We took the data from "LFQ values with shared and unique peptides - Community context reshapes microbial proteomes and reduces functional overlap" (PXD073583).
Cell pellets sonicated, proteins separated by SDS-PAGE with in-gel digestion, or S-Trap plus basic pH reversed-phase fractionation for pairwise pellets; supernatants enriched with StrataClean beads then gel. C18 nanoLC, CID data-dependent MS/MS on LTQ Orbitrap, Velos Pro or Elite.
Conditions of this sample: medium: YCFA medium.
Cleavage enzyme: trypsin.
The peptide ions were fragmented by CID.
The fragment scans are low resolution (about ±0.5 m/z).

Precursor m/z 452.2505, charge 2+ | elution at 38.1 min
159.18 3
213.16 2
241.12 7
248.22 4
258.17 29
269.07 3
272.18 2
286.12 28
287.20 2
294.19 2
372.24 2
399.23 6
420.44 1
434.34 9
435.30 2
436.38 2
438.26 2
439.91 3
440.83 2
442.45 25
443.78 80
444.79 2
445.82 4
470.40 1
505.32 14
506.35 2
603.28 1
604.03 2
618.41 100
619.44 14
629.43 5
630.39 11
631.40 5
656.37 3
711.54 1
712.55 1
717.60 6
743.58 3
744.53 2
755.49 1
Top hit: WVLAGETK
Est. probability: 0.99
Theoretical neutral mass: 902.4862 Da
Share of listed intensity explained: 55%
Backbone bonds with an ion: 5 of 7
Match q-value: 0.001
Species: Butyrivibrio fibrisolvens
Observed mass: 902.486 Da
Identified fragments: 248.22 -> y2; 258.17 -> a2; 286.12 -> b2; 399.23 -> b3; 434.34 -> y4; 435.30 -> y4 isotope; 505.32 -> y5; 506.35 -> y5 isotope; 618.41 -> y6; 619.44 -> y6 isotope; 656.37 -> b6; 717.60 -> y7